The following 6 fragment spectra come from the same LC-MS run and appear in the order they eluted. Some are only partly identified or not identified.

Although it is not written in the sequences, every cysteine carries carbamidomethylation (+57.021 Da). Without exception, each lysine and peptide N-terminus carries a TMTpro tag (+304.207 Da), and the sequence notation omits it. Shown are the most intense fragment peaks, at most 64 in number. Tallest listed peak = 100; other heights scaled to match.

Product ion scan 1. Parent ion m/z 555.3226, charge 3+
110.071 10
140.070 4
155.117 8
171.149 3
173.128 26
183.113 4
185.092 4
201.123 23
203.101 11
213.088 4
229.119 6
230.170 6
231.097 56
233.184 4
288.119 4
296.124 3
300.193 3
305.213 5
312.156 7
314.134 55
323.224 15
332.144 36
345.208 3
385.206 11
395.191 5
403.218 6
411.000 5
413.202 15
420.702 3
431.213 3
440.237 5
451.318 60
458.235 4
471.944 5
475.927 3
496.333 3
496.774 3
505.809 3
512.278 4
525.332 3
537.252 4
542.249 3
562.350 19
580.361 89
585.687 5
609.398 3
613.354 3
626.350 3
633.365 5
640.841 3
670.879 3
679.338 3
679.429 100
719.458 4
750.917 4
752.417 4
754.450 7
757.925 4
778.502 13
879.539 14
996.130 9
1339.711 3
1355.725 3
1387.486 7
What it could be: not identified

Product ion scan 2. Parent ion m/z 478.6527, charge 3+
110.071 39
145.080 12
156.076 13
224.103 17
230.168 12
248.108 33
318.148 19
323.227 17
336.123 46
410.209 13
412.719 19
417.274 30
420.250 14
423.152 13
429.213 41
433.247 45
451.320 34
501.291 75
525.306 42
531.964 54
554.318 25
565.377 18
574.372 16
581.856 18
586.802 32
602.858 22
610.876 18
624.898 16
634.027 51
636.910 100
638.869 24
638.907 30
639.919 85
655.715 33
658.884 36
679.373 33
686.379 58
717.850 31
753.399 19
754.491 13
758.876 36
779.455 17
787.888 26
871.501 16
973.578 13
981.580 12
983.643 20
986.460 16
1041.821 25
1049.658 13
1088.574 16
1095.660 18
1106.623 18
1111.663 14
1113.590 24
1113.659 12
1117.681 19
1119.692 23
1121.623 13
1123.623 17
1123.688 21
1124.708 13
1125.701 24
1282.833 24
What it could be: no confident match

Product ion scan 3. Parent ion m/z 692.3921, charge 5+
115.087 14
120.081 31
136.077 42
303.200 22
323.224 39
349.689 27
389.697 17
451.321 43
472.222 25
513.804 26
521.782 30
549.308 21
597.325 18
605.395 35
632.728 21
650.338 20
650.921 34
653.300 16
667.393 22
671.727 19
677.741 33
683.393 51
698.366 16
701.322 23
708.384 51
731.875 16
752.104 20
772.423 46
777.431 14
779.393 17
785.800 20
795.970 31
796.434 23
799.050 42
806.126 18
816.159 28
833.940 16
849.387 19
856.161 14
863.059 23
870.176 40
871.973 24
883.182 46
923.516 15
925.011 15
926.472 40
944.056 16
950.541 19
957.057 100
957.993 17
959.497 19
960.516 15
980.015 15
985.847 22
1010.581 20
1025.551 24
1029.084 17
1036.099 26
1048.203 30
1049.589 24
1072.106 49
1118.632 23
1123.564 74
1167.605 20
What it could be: no peptide assigned

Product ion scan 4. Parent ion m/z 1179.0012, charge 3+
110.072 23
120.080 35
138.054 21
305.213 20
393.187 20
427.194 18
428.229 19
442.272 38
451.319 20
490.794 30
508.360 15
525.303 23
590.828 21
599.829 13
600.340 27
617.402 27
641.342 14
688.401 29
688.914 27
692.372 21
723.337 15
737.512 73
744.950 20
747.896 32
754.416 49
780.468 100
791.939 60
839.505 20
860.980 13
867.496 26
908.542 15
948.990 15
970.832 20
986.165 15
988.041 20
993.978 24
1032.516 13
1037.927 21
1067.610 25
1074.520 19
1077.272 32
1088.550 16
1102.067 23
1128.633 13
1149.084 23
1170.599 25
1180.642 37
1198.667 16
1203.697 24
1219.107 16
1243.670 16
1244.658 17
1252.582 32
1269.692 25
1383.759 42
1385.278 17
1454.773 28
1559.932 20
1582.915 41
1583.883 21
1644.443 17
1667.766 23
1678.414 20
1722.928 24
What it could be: no peptide assigned

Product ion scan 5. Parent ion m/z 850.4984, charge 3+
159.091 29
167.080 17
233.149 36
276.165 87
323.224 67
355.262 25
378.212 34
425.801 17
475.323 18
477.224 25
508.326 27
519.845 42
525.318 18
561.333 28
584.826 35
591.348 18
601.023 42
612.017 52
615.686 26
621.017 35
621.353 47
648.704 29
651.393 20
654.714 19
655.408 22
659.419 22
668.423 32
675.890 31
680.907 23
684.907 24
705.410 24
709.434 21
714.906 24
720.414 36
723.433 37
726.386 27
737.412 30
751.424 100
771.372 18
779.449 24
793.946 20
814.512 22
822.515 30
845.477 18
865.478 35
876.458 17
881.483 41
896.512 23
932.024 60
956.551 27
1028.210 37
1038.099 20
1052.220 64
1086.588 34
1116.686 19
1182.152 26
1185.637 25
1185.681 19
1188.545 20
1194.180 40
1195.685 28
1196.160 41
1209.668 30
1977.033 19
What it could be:
* KIVEGISQPIWLVSDTR - outside chance, 30%
What each peak is: 276.165 is y2; 876.458 is y7; 1086.588 is y9; 425.801 is b2^2; 668.423 is b7^2; 659.419 is b7-H2O^2; 159.091 is imm W

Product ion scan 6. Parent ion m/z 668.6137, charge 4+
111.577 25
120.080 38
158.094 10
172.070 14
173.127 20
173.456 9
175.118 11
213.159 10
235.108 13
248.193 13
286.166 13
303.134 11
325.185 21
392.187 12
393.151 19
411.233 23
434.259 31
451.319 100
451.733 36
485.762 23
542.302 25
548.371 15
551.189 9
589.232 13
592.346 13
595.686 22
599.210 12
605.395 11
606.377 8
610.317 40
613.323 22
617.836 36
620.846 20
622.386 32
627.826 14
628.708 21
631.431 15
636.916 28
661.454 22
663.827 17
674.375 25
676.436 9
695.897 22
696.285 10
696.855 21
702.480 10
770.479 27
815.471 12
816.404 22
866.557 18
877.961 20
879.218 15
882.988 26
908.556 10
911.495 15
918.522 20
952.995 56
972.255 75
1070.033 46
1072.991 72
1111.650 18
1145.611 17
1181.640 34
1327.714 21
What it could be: unidentified

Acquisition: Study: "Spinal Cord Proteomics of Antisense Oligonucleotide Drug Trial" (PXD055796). The sample is from Homo sapiens. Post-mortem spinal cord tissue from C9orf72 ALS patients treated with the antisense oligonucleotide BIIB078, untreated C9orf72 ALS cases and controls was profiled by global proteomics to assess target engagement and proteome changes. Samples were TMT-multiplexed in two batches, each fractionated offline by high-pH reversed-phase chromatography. Enzyme: trypsin. The mass spectrometer used was Orbitrap Astral, with HCD as the fragmentation method.